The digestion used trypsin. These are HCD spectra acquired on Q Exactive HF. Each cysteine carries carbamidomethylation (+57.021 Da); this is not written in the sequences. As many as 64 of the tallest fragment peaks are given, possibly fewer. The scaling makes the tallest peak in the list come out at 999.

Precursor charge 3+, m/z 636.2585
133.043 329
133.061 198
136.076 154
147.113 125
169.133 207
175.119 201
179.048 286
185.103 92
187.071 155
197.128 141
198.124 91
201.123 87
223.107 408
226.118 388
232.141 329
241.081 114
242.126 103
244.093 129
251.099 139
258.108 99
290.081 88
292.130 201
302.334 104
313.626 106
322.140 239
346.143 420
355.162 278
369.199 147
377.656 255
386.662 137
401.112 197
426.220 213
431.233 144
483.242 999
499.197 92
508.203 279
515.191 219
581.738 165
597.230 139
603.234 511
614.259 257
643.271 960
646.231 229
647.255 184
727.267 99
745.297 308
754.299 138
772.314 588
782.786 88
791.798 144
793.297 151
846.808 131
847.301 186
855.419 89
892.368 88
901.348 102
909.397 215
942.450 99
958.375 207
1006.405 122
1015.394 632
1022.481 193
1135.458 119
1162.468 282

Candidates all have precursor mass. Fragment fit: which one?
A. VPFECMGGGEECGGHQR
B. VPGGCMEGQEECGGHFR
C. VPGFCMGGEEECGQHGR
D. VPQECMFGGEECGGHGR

(D)

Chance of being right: 99%
Peak assignments: 483.242 = y5; 643.271 = y6; 1015.394 = y10; 772.314 = y7; 603.234 = y16^3; 226.118 = PQ internal; 232.141 = y2; 133.043 = Imm-C(cam); 745.297 = b6; 1162.468 = y11; 508.203 = y10^2; 355.162 = PQE internal; 614.259 = b5; 377.656 = y7-18^2; 322.140 = y6^2; 646.231 = PQECM internal; 515.191 = PQEC internal; 426.220 = y4; 169.133 = a2; 958.375 = y9; 175.119 = y1; 847.301 = y15-17^2; 647.255 = y12^2; 581.738 = y11^2; 187.071 = GE internal; 793.297 = PQECMF internal; 369.199 = y3; 791.798 = y14^2; 197.128 = b2; 597.230 = b5-17; 754.299 = y7-18; 386.662 = y7^2; 846.808 = y15-18^2; 244.093 = GGE internal; 1006.405 = b9; 1135.458 = b10; 313.626 = y6-17^2; 242.126 = y5^2; 901.348 = y8; 258.108 = QE internal; 727.267 = y13^2; 185.103 = y3^2; 499.197 = y10-18^2; 198.124 = PQ-28 internal; 782.786 = y14-18^2; 290.081 = EC internal; 892.368 = b7